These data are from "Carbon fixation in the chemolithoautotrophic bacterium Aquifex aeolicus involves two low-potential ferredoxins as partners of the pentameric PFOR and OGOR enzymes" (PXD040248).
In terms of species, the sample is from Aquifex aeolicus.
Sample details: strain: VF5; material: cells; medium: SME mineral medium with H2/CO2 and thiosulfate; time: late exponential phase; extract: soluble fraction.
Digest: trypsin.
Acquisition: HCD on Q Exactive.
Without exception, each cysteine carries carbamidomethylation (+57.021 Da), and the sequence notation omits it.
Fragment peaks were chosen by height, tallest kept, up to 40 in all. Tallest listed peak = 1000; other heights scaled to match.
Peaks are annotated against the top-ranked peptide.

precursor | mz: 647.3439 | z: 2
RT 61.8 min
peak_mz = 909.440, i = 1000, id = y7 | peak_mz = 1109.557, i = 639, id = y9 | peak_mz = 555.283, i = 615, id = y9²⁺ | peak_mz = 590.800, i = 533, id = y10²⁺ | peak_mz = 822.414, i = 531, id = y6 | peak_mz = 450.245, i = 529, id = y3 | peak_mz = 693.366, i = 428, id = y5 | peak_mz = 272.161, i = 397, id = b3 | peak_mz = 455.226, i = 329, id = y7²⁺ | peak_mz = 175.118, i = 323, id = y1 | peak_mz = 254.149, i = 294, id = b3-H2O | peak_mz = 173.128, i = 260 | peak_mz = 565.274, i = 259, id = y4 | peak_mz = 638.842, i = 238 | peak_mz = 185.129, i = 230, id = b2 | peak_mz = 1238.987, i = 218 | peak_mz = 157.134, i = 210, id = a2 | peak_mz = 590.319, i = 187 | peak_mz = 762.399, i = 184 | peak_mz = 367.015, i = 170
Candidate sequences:
1) LASLSEKDFQR, 0.99
Chemical formula: C56H92N16O19 | Precursor error: +0.6 ppm | Bond coverage: 9 of 10 | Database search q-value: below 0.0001 | From protein: 5-methyltetrahydropteroyltriglutamate--homocysteine methyltransferase (metE, O67606) | Location: 399-409 | Stretches of unproven order: F9-Q10